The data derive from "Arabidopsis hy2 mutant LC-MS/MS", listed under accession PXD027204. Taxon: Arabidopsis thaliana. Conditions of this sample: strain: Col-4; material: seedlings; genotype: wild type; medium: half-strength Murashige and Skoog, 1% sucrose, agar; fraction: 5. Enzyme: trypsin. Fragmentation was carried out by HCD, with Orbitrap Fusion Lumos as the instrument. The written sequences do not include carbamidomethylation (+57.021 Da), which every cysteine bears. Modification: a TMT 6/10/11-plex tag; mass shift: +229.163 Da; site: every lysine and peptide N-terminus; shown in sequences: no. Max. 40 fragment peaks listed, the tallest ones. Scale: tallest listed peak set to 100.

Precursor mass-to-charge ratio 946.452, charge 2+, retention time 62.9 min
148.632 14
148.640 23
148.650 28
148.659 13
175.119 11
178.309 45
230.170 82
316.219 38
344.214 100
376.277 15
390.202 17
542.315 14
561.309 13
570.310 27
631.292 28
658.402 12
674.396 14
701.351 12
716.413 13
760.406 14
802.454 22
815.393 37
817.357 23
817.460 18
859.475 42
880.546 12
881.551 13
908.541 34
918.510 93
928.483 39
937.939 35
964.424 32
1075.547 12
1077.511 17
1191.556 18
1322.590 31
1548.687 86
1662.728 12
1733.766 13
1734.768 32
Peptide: NPEMNLFGENNNNR - 99%
Monoisotopic mass: 1890.8845 Da; Intensity explained: 56%; Cleavages seen: 8 of 13; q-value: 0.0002; Neutral mass: 1890.889 Da
Fragment ions: b1 344.21; y13 1548.69; tag ion 230.17; b6 928.48; a1 316.22; b5 815.39; precursor-NH3^2 937.94; y8 964.42; y11 1322.59; y5 631.29; b3 570.31; y7 817.36; y10 1191.56; y9 1077.51; a3 542.32; b7 1075.55; b4 701.35; y1 175.12